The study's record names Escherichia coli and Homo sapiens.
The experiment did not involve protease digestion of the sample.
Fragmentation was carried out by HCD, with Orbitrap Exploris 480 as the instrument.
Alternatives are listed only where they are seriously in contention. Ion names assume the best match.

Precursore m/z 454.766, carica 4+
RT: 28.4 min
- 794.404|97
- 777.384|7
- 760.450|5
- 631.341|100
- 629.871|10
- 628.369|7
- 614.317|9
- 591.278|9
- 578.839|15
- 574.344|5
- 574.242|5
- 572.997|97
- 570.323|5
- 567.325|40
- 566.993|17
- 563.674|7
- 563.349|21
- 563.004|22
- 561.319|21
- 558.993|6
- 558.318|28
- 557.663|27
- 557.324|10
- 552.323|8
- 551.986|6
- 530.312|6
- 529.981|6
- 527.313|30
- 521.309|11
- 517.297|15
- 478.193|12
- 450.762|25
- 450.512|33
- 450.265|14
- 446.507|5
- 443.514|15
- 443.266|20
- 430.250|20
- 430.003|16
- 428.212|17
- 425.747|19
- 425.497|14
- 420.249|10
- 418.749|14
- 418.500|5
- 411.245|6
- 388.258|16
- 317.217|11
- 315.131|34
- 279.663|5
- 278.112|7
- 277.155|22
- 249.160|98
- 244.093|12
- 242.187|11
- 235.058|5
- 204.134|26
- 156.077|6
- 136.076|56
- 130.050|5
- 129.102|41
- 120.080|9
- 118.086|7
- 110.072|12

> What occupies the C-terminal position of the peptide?
Valine, V.

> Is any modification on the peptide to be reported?
Yes. Modification list: acetylation on the N-terminus.

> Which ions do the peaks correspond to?
118.09 = y1 +V, 411.25 = y3 +RH, 558.32 = y4 +F, 279.66 = y4++, 578.84 = y9++, 628.37 = y10++ +V, 563.00 = y13+++ +FRK, 130.05 = b1 +(ac)-S, 561.32 = b4 +FRK, 629.87 = b10++, 420.25 = b10+++, 521.31 = b12+++ +FR, 566.99 = b13+++ +H, 570.32 = y9-NH3++, 450.27 = p-H2O++++, 450.51 = p-NH3++++, 110.07 = immonium H, 120.08 = immonium F, 450.76 = p-NH3++++ isotope

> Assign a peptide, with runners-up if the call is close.
(ac)-SFRKVVRQSKFRHV
Chance of being right: 99%

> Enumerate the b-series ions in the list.
b1, b4, b10, b12 and b13.